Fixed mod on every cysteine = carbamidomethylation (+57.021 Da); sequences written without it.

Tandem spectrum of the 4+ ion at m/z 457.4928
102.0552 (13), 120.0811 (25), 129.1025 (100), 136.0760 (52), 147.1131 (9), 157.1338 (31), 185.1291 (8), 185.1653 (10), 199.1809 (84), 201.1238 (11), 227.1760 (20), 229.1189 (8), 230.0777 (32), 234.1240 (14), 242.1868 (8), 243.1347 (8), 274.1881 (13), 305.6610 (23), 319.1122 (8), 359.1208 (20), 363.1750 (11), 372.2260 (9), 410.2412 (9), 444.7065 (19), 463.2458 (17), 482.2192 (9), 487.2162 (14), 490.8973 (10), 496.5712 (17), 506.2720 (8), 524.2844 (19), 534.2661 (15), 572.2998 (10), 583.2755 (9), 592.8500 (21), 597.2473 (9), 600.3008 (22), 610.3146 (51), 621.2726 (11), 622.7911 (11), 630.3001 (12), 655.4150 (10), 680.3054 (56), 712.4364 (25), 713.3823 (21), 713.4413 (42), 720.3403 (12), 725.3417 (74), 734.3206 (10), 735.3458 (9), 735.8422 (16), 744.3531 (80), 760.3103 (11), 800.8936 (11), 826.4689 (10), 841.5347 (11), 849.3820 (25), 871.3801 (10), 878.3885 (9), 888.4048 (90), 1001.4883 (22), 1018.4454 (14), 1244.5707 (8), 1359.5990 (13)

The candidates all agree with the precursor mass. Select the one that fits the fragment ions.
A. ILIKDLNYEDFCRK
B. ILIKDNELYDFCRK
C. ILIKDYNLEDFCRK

Result: B, ILIKDNELYDFCRK. Count the b and y ions that match: 15 for A, 19 for B and 15 for C.

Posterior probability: 99%
Fragment ions:
102.0552 immonium E
120.0811 immonium F
129.1025 y1-H2O
136.0760 immonium Y
147.1131 y1
199.1809 a2
227.1760 b2
230.0777 DN internal
242.1868 IK internal
243.1347 EL internal
305.6610 y4 2+
359.1208 DNE internal
363.1750 y5 2+
444.7065 y6 2+
463.2458 y3
487.2162 KDNE internal
496.5712 y11 3+
534.2661 y12 3+
610.3146 y4
622.7911 y9 2+
680.3054 y10 2+
725.3417 y5
735.3458 y11-H2O 2+
735.8422 y11-NH3 2+
744.3531 y11 2+
800.8936 y12 2+
826.4689 b7
871.3801 y6-NH3
888.4048 y6
1001.4883 y7
1244.5707 y9
1359.5990 y10